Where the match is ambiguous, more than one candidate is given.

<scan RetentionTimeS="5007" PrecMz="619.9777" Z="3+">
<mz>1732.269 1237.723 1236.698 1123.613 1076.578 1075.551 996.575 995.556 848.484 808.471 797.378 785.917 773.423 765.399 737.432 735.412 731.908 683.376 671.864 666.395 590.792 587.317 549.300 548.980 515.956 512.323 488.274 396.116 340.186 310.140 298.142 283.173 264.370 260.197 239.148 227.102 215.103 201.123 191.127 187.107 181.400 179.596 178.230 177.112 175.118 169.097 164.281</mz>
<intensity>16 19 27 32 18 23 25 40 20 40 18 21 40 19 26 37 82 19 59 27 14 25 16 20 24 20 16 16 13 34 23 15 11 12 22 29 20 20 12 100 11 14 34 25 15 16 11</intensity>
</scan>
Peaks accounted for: a2 187.107; internal LS 201.123; b2 215.103; internal PE 227.102; b3-H3PO4 298.142; internal PEI 340.186; b3 396.116; y12 3+ 488.274; precursor-H3PO4 3+ 587.317; y11 2+ 683.376; y12 2+ 731.908; y6 735.412; y13-H3PO4 2+ 773.423; y7 848.484; y8 995.556; y9 1123.613; y10 1236.698
Possible identities: {"DVT(ph)PEIQFLSRPTFK": "99%"}
Modifications: phosphorylation on T3
Calculated mass: 1856.9074 Da
Precursor mass error: +2.1 ppm
Matched intensity: 47%
Bonds covered: 8 of 14
Protein: Cadherin-7 (Cdh7, Q8BM92)
Protein positions: 685-699
Taxon: Mus musculus
Neutral mass: 1856.911 Da
Order not shown by the fragments: D1-V2, S10-K15

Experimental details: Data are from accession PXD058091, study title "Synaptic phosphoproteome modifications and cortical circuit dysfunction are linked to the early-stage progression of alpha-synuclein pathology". The sample derives from Mus musculus. The sample: strain: C57; material: sensorimotor cortex homogenate; treatment: alpha-synuclein preformed fibrils; time: 3 months post-injection; extract: phosphopeptide enrichment (PolyMAC). Enzymatic digestion was performed using trypsin. MS2 spectra: HCD, acquired on Orbitrap Fusion Lumos.